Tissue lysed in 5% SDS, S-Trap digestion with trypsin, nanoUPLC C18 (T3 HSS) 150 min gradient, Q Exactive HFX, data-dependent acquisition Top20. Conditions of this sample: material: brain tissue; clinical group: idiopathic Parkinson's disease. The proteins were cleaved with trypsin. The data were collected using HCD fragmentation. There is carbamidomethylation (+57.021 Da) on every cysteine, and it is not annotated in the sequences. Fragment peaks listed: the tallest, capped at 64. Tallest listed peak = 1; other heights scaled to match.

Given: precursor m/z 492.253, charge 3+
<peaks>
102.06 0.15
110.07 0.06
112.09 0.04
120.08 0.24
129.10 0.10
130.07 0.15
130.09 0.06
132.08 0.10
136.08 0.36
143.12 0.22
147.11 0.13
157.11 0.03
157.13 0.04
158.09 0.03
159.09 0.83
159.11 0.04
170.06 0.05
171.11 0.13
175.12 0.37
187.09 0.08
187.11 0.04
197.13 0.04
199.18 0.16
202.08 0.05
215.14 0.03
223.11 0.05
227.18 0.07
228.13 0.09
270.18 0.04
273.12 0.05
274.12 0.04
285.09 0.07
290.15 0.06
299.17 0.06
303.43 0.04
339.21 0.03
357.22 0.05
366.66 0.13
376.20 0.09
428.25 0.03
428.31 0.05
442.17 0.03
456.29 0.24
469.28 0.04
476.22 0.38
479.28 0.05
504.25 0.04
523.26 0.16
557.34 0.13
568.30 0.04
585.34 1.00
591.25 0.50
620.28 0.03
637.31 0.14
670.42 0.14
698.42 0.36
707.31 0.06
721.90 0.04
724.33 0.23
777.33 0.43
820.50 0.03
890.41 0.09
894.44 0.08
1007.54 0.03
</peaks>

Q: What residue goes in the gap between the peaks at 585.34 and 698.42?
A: A gap of 113.08 fits leucine or isoleucine (L/I), residue mass 113.08.

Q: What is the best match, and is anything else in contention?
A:
1. RLSVEIWDWDR [99%]

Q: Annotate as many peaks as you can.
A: 102.06: Imm-E, 112.09: Imm-R-NH3, 157.11: y1-H2O+, 158.09: y1-NH3+, 159.09: Imm-W, 175.12: y1+, 187.11: SV internal, 273.12: y2-NH3+, 290.15: y2+, 339.21: b3-H2O+, 357.22: b3+, 456.29: b4+, 476.22: y3+, 557.34: a5+, 585.34: b5+, 591.25: y4+, 670.42: a6+, 698.42: b6+, 777.33: y5+, 890.41: y6+
Probably mixed in: GLVQALGLSNFNSR (3+, m/z 492.60): 171.11: b2+, 270.18: b3+, 376.20: y3+, 469.28: b5+, 523.26: y4+, 637.31: y5+, 724.33: y6+, 894.44: y8+